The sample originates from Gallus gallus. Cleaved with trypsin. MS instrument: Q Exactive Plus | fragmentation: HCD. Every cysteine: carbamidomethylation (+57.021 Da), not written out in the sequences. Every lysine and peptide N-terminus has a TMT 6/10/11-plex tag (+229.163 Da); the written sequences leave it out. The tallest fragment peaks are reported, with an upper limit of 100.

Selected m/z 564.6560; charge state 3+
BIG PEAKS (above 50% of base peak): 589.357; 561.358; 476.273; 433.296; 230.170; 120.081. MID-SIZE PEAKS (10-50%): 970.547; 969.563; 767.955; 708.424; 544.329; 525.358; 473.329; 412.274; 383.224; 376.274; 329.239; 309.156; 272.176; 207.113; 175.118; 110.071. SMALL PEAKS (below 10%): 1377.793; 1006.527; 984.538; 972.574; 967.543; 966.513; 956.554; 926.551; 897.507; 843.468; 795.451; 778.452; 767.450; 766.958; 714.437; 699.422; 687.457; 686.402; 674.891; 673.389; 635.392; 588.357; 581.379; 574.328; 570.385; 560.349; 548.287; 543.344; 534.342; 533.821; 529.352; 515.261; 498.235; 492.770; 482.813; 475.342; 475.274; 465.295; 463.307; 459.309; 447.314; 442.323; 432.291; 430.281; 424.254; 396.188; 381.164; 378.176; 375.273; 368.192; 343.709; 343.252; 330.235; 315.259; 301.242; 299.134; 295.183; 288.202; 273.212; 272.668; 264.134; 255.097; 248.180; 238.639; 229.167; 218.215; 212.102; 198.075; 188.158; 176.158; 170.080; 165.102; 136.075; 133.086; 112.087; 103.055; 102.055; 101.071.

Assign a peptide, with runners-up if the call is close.
VM[+15.9949]LPPNSFQGK
P(correct): 0.99

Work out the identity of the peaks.
101.071 imm. Q
120.081 imm. F
212.102 PN internal
230.170 whole tag
272.668 y3-NH3++
299.134 PNS internal
301.242 a1+
309.156 PPN internal
329.239 b1+
376.274 y1+
396.188 PPNS internal
412.274 b2-CH4SO+
433.296 y2+
476.273 b2+
525.358 b3-CH4SO+
543.344 y3-H2O+
544.329 y3-NH3+
561.358 y3+
589.357 b3+
708.424 y4+
795.451 y5+
897.507 b6+
984.538 b7+
Probably mixed in: SLVQGELVTASK (3+), giving y2+ 463.307, b3+ 529.352, y3+ 534.342, y4+ 635.392, b5+ 714.437, b7+ 956.554